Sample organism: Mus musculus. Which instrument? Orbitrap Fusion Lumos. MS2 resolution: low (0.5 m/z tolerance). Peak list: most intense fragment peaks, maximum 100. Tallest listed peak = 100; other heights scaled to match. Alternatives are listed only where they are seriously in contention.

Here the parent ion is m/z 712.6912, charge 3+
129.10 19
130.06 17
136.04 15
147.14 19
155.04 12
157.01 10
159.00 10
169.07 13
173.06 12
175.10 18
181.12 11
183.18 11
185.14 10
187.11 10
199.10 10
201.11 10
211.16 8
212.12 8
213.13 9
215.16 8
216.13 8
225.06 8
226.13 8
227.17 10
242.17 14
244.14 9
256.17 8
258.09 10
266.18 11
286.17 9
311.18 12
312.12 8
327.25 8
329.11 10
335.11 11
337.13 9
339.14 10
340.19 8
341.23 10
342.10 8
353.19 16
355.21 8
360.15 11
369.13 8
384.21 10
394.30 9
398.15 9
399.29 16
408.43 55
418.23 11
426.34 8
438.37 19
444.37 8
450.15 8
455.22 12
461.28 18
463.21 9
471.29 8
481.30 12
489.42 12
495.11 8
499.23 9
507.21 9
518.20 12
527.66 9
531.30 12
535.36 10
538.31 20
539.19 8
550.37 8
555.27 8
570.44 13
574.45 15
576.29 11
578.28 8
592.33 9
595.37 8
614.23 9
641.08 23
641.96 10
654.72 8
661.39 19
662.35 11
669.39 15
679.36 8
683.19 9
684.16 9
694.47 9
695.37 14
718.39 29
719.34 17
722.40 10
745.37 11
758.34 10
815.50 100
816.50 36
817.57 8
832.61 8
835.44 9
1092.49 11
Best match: GSTTGLSAT(+79.97)PPASLPGSLTNVK
Posterior probability: 30%
Competing matches: GS(+79.97)TTGLSATPPASLPGSLTNVK, 25%; GST(+79.97)TGLSATPPASLPGSLTNVK, 15%; GSTT(+79.97)GLSATPPASLPGSLTNVK, 10%; something else, 20%
Localization is not certain.
Measured neutral mass: 2135.052 Da
Peak assignments (top candidate):
815.50	y8
408.43	y8(2+)
816.50	y8+i
718.39	y7
641.08	y13(2+)
129.10	y1-H2O
147.14	y1
661.39	y6
461.28	y4
719.34	y7+i
574.45	y5
360.15	y3
662.35	y6+i
758.34	b9-H3PO4
329.11	b4-H2O
592.33	y12(2+)
499.23	b6-H2O
444.37	y4-NH3